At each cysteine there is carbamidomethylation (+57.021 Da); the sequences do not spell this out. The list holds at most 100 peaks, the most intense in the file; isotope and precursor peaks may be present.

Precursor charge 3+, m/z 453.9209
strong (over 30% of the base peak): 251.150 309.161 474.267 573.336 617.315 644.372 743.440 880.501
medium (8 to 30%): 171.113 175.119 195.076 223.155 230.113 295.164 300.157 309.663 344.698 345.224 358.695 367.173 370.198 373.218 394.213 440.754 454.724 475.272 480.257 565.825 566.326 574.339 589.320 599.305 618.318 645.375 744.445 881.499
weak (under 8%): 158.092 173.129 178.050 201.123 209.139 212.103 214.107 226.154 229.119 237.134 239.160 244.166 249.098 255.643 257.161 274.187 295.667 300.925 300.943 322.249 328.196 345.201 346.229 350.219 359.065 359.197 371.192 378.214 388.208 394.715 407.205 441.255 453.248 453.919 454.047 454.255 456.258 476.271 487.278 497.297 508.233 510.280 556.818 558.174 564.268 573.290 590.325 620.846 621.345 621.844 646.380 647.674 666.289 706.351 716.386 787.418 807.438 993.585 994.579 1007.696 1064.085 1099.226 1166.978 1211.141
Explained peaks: 644.372 y6, 573.336 y5, 474.267 y4, 880.501 y8, 743.440 y7, 617.315 b5, 251.150 internal HL, 309.161 b5 2+, 175.119 y1, 345.224 y3, 645.375 y6 M+1, 223.155 internal HL-CO, 565.825 y10 2+, 230.113 b2, 394.213 b7 2+, 574.339 y5 M+1, 358.695 b6 2+, 480.257 b4, 440.754 y8 2+, 475.272 y4 M+1, 367.173 b3, 744.445 y7 M+1, 881.499 y8 M+1, 171.113 internal VA, 566.326 y10 2+ M+1, 589.320 a5, 309.663 b5 2+ M+1, 618.318 b5 M+1, 599.305 b5-H2O, 300.157 b5-H2O 2+, 201.123 internal VE-CO, 456.258 y4-H2O, 787.418 b7, 556.818 y10-H2O 2+, 209.139 internal HV-CO, 441.255 y8 2+ M+1, 993.585 y9, 497.297 y9 2+, 274.187 y2, 621.844 y11-NH3 2+ M+1, 158.092 y1-NH3, 359.197 b6 2+ M+1, 212.103 b2-H2O, 237.134 internal HV, 394.715 b7 2+ M+1, 590.325 a5 M+1, 487.278 internal HLHV, 716.386 b6, 646.380 y6 M+2, 388.208 internal HLH, 621.345 y11-NH3 2+, 229.119 internal VE, 350.219 internal LHV, 620.846 y11-H2O 2+, 257.161 y2-NH3, 346.229 y3 M+1, 371.192 internal AVEA, 453.919 precursor 3+, 476.271 y4 M+2, 328.196 y3-NH3
Top candidate: TQHLHVAVEAVR - 0.99
Modified residues: none; Elemental formula: C59H98N20O17; Calculated monoisotopic mass: 1358.7419 Da; Error: -0.7 ppm; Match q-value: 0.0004; Observed mass: 1358.741 Da; Residues the ladder does not order: T1-Q2

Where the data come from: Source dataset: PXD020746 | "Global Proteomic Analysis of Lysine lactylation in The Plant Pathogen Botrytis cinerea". Proteome-wide survey of lysine lactylation in the necrotrophic plant pathogen Botrytis cinerea. Mycelial proteins from a pooled set of cultures were digested, lactylated peptides were enriched with a pan anti-lactyllysine antibody and identified by LC-MS/MS; there is no comparison between conditions. Proteins were cut into peptides with trypsin. The spectra come from Q Exactive HF, and fragmentation was by HCD.